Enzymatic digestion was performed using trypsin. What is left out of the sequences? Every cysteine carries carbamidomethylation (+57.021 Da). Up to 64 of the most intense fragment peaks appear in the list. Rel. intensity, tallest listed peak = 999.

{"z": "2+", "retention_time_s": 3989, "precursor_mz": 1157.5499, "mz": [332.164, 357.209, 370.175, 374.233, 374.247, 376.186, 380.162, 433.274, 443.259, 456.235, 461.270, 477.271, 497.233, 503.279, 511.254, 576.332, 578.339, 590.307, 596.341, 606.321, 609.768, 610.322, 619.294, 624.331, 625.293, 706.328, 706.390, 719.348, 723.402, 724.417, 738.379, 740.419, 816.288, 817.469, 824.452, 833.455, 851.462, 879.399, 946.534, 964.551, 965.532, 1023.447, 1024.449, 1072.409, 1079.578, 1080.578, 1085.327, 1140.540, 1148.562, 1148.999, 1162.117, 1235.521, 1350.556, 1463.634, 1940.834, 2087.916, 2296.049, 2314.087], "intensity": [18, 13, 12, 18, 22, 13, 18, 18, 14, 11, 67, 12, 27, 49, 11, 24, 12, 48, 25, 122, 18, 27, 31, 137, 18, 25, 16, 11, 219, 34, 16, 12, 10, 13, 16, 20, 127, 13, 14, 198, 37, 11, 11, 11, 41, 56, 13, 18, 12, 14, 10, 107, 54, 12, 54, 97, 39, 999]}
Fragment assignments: 374.233 -> y3, 503.279 -> y4, 590.307 -> y5, 719.348 -> y6, 879.399 -> y7, 1023.447 -> y9, 1235.521 -> y11, 1350.556 -> y12, 1463.634 -> y13, 2087.916 -> y18, 374.247 -> b3, 461.270 -> b4, 624.331 -> b5, 723.402 -> b6, 851.462 -> b7, 964.551 -> b8, 1079.578 -> b9, 1940.834 -> b17, 357.209 -> y3-NH3, 443.259 -> b4-H2O, 606.321 -> b5-H2O, 833.455 -> b7-H2O, 946.534 -> b8-H2O, 596.341 -> a5, 1148.562 -> prec-H2O++, 2314.087 -> prec, 511.254 -> IFSY internal, 1024.449 -> y9 iso1, 1080.578 -> b9 iso1
Peptide call: IIFSYVQLDPDGSCESENIK 99%
Molecular formula: C101H156N24O36S
Monoisotopic mass: 2313.0835 Da
Share of listed intensity explained: 83%
Cleavages seen: 14 of 19
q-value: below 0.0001
Protein match: CUB and zona pellucida-like domain-containing protein 1 (CUZD1, Q86UP6)
Location: 72-91
Taxon: Homo sapiens
Residues the ladder does not order: P10-D11, G12-S13, N18-K20